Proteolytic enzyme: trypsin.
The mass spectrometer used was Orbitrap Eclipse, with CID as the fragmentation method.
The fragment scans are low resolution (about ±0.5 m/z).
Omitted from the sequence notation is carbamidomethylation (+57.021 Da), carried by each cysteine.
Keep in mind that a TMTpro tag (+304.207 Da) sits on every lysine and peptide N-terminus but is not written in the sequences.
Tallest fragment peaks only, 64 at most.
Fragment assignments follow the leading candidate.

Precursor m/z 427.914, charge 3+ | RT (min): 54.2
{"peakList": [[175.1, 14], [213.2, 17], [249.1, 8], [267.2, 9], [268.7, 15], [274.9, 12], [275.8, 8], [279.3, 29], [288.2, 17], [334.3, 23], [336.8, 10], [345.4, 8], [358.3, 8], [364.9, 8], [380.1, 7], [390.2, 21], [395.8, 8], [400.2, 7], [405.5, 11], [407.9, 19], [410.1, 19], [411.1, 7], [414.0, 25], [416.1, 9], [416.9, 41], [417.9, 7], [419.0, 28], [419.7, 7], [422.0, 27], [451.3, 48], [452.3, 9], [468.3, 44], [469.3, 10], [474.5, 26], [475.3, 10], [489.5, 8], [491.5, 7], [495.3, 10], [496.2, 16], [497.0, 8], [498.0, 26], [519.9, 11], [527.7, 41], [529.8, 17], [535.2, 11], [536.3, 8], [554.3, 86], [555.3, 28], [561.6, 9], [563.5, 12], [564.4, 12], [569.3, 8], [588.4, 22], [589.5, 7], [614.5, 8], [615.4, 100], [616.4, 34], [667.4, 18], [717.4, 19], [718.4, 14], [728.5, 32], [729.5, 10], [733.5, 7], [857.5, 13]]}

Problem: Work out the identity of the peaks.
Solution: 615.4 [b2]; 554.3 [y4 or b6 2+]; 468.3 [b1]; 616.4 [b2 M+1]; 728.5 [b3]; 422.0 [prec-H2O 3+]; 498.0 [b5 2+]; 334.3 [y5 2+]; 407.9 [y6 2+]; 667.4 [y5]; 288.2 [y2]; 213.2 [y3 2+]; 175.1 [y1]; 857.5 [b4]; 729.5 [b3 M+1]; 469.3 [b1 M+1]

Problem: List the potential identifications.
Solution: {"YFLEHLR": 0.99}

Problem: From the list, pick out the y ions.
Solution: y1, y2, y3, y5 and y6.

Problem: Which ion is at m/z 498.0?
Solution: At m/z 498.0: b5 2+, corresponding to the first 5 residues (YFLEH), charge 2+.

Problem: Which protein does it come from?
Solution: Maestro heat-like repeat-containing protein family member 1 (MROH1, Q8NDA8), residues 949 to 955.